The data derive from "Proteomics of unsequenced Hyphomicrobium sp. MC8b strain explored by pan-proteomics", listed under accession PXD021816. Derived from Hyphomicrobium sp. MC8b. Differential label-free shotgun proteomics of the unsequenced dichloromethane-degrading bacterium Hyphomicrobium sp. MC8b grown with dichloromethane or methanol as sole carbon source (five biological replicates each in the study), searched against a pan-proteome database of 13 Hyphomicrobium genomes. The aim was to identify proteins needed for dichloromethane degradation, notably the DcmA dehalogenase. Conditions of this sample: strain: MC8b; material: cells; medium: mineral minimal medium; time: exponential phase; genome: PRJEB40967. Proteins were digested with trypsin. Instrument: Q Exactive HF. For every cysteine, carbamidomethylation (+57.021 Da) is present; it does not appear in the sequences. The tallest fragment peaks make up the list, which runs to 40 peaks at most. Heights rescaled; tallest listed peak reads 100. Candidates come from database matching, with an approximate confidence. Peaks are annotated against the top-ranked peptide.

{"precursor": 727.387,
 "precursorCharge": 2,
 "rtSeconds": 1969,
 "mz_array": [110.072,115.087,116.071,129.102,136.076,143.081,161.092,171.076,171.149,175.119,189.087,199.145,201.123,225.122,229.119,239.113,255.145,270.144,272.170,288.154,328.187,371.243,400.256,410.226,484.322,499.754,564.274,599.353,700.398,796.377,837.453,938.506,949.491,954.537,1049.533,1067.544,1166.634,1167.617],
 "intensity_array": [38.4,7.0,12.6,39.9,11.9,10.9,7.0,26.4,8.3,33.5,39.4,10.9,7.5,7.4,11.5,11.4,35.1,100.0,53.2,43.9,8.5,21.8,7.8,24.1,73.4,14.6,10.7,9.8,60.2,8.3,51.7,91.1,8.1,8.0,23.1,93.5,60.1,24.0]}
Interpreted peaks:
175.12: y1 +R
272.17: y2 +P
371.24: y3 +V
484.32: y4 +I
599.35: y5 +D
700.40: y6 +T
837.45: y7 +H
938.51: y8 +T
1067.54: y9 +E
1166.63: y10 +V
189.09: b2 +ST
288.15: b3 +V
255.15: y2-NH3
410.23: y7-H2O^2
1049.53: y9-H2O
171.08: b2-H2O
270.14: b3-H2O
161.09: a2
171.15: int VV-CO
199.15: int VV
201.12: int TV
229.12: int VE
239.11: int TH
328.19: int VVE
110.07: immonium H
Proposed sequence: STVVETHTDIVPR - firm
Calculated monoisotopic mass: 1452.7573 Da
Explained intensity: 85%
Backbone bonds with an ion: 11 of 12
From protein: MoxR-like ATPase (SAMN04488557_0914, A0A1I7N067)